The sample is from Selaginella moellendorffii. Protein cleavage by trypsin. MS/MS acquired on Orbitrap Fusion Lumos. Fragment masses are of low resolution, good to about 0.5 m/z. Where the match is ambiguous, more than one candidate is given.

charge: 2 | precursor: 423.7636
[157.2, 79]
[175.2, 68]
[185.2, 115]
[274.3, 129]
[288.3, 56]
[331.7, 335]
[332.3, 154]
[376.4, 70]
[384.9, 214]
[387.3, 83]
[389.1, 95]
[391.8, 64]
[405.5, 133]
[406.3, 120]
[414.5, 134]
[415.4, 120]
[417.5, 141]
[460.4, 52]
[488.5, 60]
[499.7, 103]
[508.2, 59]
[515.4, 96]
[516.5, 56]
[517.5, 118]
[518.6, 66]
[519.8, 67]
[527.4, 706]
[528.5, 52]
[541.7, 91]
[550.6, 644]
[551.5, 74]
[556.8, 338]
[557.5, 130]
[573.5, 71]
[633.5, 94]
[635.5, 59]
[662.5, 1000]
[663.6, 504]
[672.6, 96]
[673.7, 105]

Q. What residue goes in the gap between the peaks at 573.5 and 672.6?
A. Observed 99.1, residue mass 99.1, matched to valine (V).

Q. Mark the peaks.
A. 175.2 (y1 +R), 274.3 (y2 +V), 387.3 (y3 +L), 515.4 (y4 +Q), 662.5 (y5 +F), 331.7 (y5²⁺), 185.2 (b2 +AI), 332.3 (b3 +F), 460.4 (b4 +Q), 573.5 (b5 +L), 672.6 (b6 +V), 663.6 (y5+i)

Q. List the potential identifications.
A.
  AIFQLVR - 0.99